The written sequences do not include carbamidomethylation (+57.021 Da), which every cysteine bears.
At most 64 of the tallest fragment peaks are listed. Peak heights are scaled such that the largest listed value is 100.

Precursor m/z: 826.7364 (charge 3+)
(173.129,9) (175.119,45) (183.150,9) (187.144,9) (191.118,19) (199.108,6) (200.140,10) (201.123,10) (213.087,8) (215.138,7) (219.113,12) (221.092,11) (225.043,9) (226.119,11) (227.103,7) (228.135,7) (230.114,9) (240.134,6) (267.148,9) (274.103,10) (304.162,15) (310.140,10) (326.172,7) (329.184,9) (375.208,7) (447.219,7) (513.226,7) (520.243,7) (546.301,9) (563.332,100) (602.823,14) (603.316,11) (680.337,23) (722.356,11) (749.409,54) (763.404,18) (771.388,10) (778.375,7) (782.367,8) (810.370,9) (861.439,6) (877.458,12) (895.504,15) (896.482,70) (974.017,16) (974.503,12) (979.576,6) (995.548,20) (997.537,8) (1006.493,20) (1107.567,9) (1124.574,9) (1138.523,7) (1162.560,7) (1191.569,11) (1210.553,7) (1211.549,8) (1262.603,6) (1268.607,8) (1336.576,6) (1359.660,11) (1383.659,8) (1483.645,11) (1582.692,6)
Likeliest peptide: FAQGPNHTLEDGSEVFWPYKR - 0.85
Calculated mass: 2477.1764 Da
Matched intensity: 49%
Bonds covered: 9 of 20
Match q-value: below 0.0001
Observed mass: 2477.187 Da
Residues the ladder does not order: F1-A2, Q3-E10, G12-S13, P18-K20
Peak annotations:
(173.129,9)(unassigned) (175.119,45)(y1) (183.150,9)(unassigned) (187.144,9)(int. TL-CO) (191.118,19)(a2) (199.108,6)(unassigned) (200.140,10)(unassigned) (201.123,10)(unassigned) (213.087,8)(unassigned) (215.138,7)(int. TL) (219.113,12)(b2) (221.092,11)(unassigned) (225.043,9)(unassigned) (226.119,11)(unassigned) (227.103,7)(unassigned) (228.135,7)(unassigned) (230.114,9)(unassigned) (240.134,6)(unassigned) (267.148,9)(unassigned) (274.103,10)(int. GSE) (304.162,15)(unassigned) (310.140,10)(unassigned) (326.172,7)(unassigned) (329.184,9)(unassigned) (375.208,7)(y5 2+) (447.219,7)(unassigned) (513.226,7)(unassigned) (520.243,7)(unassigned) (546.301,9)(y4-NH3) (563.332,100)(y4) (602.823,14)(unassigned) (603.316,11)(unassigned) (680.337,23)(unassigned) (722.356,11)(unassigned) (749.409,54)(y5) (763.404,18)(unassigned) (771.388,10)(unassigned) (778.375,7)(unassigned) (782.367,8)(unassigned) (810.370,9)(unassigned) (861.439,6)(unassigned) (877.458,12)(unassigned) (895.504,15)(unassigned) (896.482,70)(y6) (974.017,16)(unassigned) (974.503,12)(unassigned) (979.576,6)(unassigned) (995.548,20)(y7) (997.537,8)(unassigned) (1006.493,20)(unassigned) (1107.567,9)(y8-NH3) (1124.574,9)(y8) (1138.523,7)(unassigned) (1162.560,7)(unassigned) (1191.569,11)(unassigned) (1210.553,7)(b11) (1211.549,8)(b11 isotope) (1262.603,6)(unassigned) (1268.607,8)(unassigned) (1336.576,6)(b13-H2O) (1359.660,11)(unassigned) (1383.659,8)(y11) (1483.645,11)(b14) (1582.692,6)(unassigned)

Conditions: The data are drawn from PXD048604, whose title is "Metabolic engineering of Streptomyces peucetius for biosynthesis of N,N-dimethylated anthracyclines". Source organism: Streptomyces peucetius subsp. caesius. Digestion enzyme: trypsin. Mass spectrometer Q Exactive HF, fragmentation HCD.